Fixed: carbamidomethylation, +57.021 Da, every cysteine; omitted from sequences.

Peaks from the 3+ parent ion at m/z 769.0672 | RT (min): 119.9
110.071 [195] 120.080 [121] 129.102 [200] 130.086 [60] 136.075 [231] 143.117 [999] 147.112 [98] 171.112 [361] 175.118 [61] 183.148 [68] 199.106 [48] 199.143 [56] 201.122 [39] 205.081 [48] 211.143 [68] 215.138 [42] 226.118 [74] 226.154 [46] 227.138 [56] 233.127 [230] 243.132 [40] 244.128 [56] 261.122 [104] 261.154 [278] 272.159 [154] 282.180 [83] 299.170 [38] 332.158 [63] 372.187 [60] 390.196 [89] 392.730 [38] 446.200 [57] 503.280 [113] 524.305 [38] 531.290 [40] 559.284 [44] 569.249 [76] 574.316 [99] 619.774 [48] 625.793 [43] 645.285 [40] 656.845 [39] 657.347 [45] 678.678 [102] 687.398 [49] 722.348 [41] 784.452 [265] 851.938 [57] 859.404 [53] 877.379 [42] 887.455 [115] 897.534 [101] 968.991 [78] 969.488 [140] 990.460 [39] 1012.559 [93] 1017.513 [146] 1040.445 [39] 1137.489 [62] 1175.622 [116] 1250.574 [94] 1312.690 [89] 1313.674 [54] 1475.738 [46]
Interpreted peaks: 147.112 (y1) | 261.154 (y2) | 390.196 (y3) | 503.280 (y4) | 574.316 (y5) | 687.398 (y6) | 784.452 (y7) | 392.730 (y7²⁺) | 897.534 (y8) | 1012.559 (y9) | 1175.622 (y10) | 1312.690 (y11) | 656.845 (y11²⁺) | 1475.738 (y12) | 851.938 (y14²⁺) | 887.455 (y15²⁺) | 968.991 (y16²⁺) | 1017.513 (y17²⁺) | 678.678 (y17³⁺) | 171.112 (b2) | 272.159 (b3) | 129.102 (y1-H2O) | 130.086 (y1-NH3) | 244.128 (y2-NH3) | 372.187 (y3-H2O) | 143.117 (a2) | 183.148 (internal LP-CO) | 199.106 (internal TP) | 211.143 (internal LP) | 215.138 (internal IT) | 233.127 (internal PY-CO) | 243.132 (internal LE) | 261.122 (internal PY) | 282.180 (internal PLA) | 299.170 (internal ANL) | 332.158 (internal PYA) | 446.200 (internal PYAN) | 524.305 (internal PLALE) | 559.284 (internal PYANL) | 722.348 (internal PYANLY) | 110.071 (imm(H)) | 136.075 (imm(Y)) | 657.347 (y11²⁺ iso1) | 969.488 (y16²⁺ iso1)
ID: GITPYANLYHYDLPLALENK
ID confidence: high, 99%
Calculated mass: 2304.1790 Da
Mass error: +0.3 ppm
Backbone bonds with an ion: 17 of 19
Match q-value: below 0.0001

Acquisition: Conditions of this sample: organism: Arabidopsis thaliana; strain: Col-0; material: purified chloroplasts from rosette leaves; time: about 9 weeks after sowing; medium: potting mix, short day (10 h light); extract: PreOmics iST lysis, S-trap tryptic digest. Digestion of the proteins employed trypsin. Mass spectrometer: Q Exactive HF. Fragmentation method: HCD.